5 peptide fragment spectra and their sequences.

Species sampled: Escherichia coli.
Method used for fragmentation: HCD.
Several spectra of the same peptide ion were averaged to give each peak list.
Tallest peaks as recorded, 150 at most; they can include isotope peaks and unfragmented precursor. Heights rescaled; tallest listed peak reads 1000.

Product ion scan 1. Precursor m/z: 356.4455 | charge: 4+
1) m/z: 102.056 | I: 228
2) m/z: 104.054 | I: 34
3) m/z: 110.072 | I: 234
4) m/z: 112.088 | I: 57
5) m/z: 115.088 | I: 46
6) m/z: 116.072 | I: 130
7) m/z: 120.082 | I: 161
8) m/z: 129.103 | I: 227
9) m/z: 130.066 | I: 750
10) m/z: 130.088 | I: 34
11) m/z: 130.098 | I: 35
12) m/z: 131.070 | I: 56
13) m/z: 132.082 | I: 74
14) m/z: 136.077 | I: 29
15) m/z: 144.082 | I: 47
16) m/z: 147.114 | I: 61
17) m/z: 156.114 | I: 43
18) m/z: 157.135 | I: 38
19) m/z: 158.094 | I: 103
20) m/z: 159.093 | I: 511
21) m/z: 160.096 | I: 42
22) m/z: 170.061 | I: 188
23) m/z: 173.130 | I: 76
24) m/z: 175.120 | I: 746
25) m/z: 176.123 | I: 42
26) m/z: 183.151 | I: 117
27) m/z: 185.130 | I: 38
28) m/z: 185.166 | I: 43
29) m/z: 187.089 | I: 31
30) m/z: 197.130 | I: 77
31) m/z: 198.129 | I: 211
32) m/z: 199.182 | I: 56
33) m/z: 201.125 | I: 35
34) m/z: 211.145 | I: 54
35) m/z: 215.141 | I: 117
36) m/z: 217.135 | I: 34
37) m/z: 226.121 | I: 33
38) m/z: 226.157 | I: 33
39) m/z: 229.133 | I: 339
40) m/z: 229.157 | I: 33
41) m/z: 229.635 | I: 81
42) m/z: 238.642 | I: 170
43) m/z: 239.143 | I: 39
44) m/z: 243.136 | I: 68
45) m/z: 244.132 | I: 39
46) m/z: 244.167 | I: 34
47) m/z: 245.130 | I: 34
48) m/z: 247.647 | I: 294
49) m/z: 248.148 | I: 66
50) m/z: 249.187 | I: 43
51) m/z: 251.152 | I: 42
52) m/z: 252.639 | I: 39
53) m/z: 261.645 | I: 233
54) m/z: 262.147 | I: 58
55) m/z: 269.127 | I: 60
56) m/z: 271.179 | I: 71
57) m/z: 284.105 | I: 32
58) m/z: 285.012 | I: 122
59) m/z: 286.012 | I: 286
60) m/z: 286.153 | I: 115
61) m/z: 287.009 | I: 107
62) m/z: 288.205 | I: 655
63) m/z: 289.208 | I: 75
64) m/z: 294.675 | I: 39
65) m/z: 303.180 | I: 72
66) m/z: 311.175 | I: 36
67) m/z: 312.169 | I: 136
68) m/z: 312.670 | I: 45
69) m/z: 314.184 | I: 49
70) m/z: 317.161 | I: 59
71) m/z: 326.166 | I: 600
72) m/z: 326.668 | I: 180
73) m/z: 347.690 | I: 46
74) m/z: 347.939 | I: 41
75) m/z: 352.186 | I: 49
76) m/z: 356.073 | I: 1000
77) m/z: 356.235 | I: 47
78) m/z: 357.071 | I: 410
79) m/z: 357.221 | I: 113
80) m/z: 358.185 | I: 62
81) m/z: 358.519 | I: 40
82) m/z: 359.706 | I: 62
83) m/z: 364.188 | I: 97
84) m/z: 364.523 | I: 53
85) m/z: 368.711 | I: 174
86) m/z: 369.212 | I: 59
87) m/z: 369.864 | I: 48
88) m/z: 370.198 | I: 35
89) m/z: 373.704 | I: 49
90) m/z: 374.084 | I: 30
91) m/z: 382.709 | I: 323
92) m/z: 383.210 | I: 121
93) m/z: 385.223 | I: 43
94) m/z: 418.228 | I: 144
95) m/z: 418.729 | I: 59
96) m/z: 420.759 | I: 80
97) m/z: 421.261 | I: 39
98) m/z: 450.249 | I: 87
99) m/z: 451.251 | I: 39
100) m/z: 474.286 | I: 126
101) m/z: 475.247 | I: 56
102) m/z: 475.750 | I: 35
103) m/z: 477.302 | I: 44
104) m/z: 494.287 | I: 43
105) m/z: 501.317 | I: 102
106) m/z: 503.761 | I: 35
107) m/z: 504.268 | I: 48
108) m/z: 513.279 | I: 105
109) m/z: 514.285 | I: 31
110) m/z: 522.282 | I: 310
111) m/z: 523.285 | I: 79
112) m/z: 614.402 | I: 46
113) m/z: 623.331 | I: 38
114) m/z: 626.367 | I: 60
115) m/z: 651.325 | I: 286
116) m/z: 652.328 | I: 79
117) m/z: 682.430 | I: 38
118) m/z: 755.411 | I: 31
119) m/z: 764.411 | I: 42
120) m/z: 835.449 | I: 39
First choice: ERVHELANWLR
Posterior probability: 99%
Labelled peaks:
* 102.06 = a1
* 110.07 = imm(H)
* 112.09 = imm(R-17)
* 157.14 = internal LA-28
* 158.09 = y1-17
* 159.09 = imm(W)
* 160.10 = imm(W) iso1
* 175.12 = y1
* 176.12 = y1 iso1
* 185.13 = internal LA
* 215.14 = internal EL-28
* 229.13 = y3-17^2+
* 229.64 = y3-17^2+ iso1
* 243.14 = internal EL
* 252.64 = b4-18^2+
* 261.65 = b4^2+
* 262.15 = b4^2+ iso1
* 269.13 = b2-17
* 271.18 = y2-17
* 286.15 = b2
* 288.21 = y2
* 289.21 = y2 iso1
* 326.17 = b5^2+
* 326.67 = b5^2+ iso1
* 373.70 = b6-18^2+
* 382.71 = b6^2+
* 383.21 = b6^2+ iso1
* 385.22 = b3
* 418.23 = b7^2+
* 418.73 = b7^2+ iso1
* 474.29 = y3
* 475.25 = b8^2+
* 475.75 = b8^2+ iso1
* 494.29 = a4
* 504.27 = b4-18
* 522.28 = b4
* 523.29 = b4 iso1
* 623.33 = a5
* 651.33 = b5
* 652.33 = b5 iso1
* 764.41 = b6
* 835.45 = b7

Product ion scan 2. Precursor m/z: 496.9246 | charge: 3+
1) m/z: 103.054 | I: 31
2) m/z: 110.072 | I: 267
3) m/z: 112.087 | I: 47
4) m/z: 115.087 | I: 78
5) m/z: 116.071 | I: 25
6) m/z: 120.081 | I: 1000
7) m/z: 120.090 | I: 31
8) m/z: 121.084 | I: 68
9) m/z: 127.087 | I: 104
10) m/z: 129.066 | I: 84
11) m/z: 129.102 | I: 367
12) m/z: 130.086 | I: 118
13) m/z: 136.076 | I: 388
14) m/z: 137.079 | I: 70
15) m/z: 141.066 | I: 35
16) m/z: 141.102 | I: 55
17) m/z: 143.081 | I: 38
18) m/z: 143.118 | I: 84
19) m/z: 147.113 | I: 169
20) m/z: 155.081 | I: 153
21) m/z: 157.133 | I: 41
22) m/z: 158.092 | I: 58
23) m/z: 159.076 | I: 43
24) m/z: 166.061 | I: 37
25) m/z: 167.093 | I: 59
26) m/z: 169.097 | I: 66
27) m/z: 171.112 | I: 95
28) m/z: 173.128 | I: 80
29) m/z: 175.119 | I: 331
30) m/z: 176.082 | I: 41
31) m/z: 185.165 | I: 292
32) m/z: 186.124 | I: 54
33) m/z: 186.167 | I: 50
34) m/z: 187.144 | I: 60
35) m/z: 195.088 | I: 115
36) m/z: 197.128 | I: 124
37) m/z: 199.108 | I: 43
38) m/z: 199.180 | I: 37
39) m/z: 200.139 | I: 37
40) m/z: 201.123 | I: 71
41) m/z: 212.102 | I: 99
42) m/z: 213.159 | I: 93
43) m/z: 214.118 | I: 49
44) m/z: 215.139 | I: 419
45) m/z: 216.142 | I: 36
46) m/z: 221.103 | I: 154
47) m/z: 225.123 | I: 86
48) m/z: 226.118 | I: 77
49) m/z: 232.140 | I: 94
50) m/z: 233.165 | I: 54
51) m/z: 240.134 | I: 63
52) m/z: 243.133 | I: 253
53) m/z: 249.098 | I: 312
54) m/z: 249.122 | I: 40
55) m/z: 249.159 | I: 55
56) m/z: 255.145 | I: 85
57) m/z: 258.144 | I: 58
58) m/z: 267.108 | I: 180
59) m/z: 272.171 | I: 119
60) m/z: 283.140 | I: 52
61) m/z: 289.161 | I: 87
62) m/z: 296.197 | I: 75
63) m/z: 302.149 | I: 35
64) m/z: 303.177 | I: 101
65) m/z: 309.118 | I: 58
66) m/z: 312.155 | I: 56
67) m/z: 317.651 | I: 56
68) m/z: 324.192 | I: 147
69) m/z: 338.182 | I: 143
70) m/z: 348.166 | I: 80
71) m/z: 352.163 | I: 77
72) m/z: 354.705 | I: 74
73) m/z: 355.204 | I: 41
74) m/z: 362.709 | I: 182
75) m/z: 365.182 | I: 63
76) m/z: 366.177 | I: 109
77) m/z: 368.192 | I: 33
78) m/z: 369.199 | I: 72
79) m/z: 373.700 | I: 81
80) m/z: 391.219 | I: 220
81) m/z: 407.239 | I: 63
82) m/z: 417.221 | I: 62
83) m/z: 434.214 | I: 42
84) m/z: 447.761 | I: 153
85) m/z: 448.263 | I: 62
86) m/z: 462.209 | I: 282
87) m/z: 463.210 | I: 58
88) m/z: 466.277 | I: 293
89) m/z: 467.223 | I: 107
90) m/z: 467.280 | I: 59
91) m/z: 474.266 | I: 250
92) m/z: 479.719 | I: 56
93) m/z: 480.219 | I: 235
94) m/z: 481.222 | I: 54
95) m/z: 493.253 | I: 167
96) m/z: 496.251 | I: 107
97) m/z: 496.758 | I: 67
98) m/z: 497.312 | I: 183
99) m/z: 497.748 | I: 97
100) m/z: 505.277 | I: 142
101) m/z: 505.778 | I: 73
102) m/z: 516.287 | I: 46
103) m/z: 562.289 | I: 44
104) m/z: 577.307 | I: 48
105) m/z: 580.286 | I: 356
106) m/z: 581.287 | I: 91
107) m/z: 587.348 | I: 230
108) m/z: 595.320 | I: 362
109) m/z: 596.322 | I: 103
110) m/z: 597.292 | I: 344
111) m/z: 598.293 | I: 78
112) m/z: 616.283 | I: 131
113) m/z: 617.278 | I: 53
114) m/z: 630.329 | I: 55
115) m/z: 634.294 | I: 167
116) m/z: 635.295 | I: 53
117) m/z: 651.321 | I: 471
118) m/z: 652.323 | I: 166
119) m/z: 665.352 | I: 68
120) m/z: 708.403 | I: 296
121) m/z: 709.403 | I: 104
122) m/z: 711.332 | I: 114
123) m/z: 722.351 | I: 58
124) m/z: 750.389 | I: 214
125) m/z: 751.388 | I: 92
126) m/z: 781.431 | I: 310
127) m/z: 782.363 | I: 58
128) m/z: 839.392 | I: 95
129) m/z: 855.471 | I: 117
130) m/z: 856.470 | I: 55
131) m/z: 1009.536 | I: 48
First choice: EHVNPGFLEYRK
Posterior probability: 99%
Labelled peaks:
* 110.07 = imm(H)
* 112.09 = imm(R-17)
* 120.08 = imm(F)
* 121.08 = imm(F) iso1
* 129.10 = y1-18
* 130.09 = y1-17
* 136.08 = imm(Y)
* 137.08 = imm(Y) iso1
* 147.11 = y1
* 249.10 = b2-18
* 267.11 = b2
* 289.16 = y4-18^2+
* 302.15 = internal PGF
* 317.65 = b6^2+
* 338.18 = a3
* 348.17 = b3-18
* 354.71 = y5^2+
* 355.20 = y5^2+ iso1
* 366.18 = b3
* 368.19 = internal VNPG
* 448.26 = y3-18
* 462.21 = b4-18
* 463.21 = b4-18 iso1
* 466.28 = y3
* 467.28 = y3 iso1
* 480.22 = b4
* 481.22 = b4 iso1
* 505.28 = y8^2+
* 505.78 = y8^2+ iso1
* 562.29 = internal LEYR
* 577.31 = y4-18
* 595.32 = y4
* 596.32 = y4 iso1
* 616.28 = b6-18
* 617.28 = b6-18 iso1
* 634.29 = b6
* 635.30 = b6 iso1
* 708.40 = y5
* 709.40 = y5 iso1
* 855.47 = y6
* 856.47 = y6 iso1
* 1009.54 = y8

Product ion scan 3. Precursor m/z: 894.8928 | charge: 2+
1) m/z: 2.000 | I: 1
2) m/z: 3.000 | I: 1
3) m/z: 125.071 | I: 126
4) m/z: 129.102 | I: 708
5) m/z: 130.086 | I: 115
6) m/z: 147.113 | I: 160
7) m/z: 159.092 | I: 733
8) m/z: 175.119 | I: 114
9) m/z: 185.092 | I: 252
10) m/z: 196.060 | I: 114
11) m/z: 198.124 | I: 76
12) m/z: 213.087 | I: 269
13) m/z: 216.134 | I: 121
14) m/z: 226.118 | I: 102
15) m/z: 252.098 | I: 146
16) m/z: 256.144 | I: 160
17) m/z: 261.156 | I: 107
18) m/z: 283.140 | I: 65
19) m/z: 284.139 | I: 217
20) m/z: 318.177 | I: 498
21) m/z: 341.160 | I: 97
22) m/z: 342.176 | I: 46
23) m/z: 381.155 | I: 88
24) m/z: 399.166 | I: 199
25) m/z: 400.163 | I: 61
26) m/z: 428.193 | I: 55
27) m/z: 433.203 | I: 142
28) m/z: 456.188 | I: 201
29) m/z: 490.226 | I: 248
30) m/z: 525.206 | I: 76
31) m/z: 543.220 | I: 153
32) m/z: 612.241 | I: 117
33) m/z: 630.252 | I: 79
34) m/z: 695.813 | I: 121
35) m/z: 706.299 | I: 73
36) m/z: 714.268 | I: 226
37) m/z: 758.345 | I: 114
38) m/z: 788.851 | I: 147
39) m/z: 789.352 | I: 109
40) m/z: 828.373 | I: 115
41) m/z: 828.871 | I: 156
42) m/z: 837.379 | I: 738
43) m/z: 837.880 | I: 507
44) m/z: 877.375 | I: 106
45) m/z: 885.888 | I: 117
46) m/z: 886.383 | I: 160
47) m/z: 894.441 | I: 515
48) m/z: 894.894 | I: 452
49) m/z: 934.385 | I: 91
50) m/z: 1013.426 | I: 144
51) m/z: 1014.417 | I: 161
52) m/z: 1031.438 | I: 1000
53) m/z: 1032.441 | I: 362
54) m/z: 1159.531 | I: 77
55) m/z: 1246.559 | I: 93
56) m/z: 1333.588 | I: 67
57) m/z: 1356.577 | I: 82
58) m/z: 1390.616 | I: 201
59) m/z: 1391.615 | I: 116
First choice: DPWGSSKPGGNSEGN[+0.9840]GNK
Posterior probability: 99%
Labelled peaks:
* 129.10 = y1-18
* 130.09 = y1-17
* 147.11 = y1
* 159.09 = imm(W)
* 185.09 = a2
* 198.12 = internal SK-18
* 213.09 = b2
* 216.13 = internal SK
* 256.14 = internal PW-28
* 261.16 = y2
* 284.14 = internal PW
* 318.18 = y3
* 341.16 = internal PWG
* 381.16 = b3-18
* 399.17 = b3
* 400.16 = b3 iso1
* 428.19 = a4
* 433.20 = y4
* 456.19 = b4
* 490.23 = y5
* 525.21 = b5-18
* 543.22 = b5
* 612.24 = b6-18
* 630.25 = b6
* 695.81 = y15^2+
* 706.30 = y7
* 758.35 = b7
* 788.85 = y16^2+
* 789.35 = y16^2+ iso1
* 828.37 = y17-18^2+
* 828.87 = y17-17^2+
* 837.38 = y17^2+
* 837.88 = y17^2+ iso1
* 885.89 = parent-18^2+
* 886.38 = parent-17^2+
* 894.89 = parent^2+
* 934.39 = y10
* 1013.43 = y11-18
* 1014.42 = y11-17
* 1031.44 = y11
* 1032.44 = y11 iso1
* 1159.53 = y12
* 1246.56 = y13
* 1333.59 = y14
* 1356.58 = b14
* 1390.62 = y15
* 1391.62 = y15 iso1

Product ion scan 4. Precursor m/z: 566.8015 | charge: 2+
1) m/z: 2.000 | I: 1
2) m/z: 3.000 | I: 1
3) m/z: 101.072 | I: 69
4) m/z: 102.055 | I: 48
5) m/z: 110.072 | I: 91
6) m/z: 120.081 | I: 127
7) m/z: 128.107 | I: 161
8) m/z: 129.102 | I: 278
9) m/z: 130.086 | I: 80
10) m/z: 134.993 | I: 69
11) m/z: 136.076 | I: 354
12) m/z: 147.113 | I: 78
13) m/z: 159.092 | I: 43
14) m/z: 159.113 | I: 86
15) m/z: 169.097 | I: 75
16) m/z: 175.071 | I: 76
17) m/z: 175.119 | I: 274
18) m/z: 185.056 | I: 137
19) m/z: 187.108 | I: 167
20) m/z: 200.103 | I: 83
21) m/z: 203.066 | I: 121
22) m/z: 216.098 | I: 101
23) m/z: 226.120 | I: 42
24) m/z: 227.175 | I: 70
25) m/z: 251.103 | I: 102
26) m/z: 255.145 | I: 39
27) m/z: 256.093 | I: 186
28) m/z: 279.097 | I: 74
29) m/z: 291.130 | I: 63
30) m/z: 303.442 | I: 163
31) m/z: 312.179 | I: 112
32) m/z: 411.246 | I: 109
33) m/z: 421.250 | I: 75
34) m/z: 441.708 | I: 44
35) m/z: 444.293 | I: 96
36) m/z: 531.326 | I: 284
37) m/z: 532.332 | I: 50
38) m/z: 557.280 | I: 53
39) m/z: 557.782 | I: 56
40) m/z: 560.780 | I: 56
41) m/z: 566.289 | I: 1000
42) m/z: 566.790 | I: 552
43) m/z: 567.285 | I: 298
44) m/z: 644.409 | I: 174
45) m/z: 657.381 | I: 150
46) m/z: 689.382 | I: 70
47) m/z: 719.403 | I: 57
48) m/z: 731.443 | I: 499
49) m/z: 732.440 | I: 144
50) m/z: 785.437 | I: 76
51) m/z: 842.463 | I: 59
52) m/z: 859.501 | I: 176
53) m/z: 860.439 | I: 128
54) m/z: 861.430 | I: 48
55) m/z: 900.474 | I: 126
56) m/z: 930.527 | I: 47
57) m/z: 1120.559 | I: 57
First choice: DSAQSLSGLVR
Posterior probability: 99%
Labelled peaks:
* 101.07 = imm(Q)
* 175.07 = a2
* 175.12 = y1
* 185.06 = b2-18
* 203.07 = b2
* 256.09 = b3-18
* 421.25 = y8-18^2+
* 444.29 = y4
* 531.33 = y5
* 532.33 = y5 iso1
* 644.41 = y6
* 731.44 = y7
* 732.44 = y7 iso1
* 859.50 = y8

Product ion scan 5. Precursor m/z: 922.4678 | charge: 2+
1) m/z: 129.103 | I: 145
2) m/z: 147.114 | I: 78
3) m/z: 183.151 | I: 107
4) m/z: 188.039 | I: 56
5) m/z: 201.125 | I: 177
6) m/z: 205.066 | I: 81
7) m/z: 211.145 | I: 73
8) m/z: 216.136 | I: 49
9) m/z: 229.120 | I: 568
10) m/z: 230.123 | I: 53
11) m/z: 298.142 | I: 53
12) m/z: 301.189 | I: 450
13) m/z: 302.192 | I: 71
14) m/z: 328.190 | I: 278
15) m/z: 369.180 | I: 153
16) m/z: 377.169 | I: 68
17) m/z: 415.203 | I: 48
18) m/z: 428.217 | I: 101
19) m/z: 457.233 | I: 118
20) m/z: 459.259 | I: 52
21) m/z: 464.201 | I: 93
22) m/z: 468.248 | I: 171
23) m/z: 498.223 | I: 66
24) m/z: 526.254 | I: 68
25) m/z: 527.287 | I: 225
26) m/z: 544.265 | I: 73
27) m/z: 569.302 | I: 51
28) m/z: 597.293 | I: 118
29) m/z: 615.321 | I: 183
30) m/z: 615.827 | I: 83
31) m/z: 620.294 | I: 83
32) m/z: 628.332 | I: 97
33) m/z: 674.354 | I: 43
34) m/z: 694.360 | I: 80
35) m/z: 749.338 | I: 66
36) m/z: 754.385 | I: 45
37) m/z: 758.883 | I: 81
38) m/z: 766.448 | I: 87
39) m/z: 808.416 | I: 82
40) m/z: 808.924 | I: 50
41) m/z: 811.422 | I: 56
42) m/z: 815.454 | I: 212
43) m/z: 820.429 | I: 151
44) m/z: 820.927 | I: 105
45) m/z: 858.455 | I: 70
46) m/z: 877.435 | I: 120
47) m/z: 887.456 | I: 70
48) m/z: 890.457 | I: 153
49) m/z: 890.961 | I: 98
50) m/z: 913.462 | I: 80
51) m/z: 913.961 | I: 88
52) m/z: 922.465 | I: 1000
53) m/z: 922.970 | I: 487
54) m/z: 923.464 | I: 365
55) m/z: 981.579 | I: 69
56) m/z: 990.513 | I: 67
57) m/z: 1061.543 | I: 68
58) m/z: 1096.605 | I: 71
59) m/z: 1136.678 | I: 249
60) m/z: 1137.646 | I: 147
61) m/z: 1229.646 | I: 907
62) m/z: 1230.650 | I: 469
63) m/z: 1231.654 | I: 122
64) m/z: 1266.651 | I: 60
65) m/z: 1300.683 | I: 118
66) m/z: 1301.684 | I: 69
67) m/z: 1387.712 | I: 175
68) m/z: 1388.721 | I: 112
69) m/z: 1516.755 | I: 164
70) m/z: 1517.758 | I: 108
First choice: DLVESAPAALKEGVSKDD
Posterior probability: 99%
Labelled peaks:
* 201.13 = a2
* 216.14 = internal SK
* 229.12 = b2
* 230.12 = b2 iso1
* 328.19 = b3
* 377.17 = y3
* 457.23 = b4
* 464.20 = y4
* 526.25 = b5-18
* 544.27 = b5
* 597.29 = b6-18
* 620.29 = y6
* 694.36 = y14^2+
* 749.34 = y7
* 758.88 = y15^2+
* 808.42 = y16^2+
* 808.92 = y16^2+ iso1
* 877.44 = y8
* 913.46 = parent-18^2+
* 913.96 = parent-18^2+ iso1
* 922.47 = parent^2+
* 922.97 = parent^2+ iso1
* 923.46 = parent^2+ iso2
* 990.51 = y9
* 1061.54 = y10
* 1229.65 = y12
* 1230.65 = y12 iso1
* 1231.65 = y12 iso2
* 1300.68 = y13
* 1301.68 = y13 iso1
* 1387.71 = y14
* 1388.72 = y14 iso1
* 1516.76 = y15
* 1517.76 = y15 iso1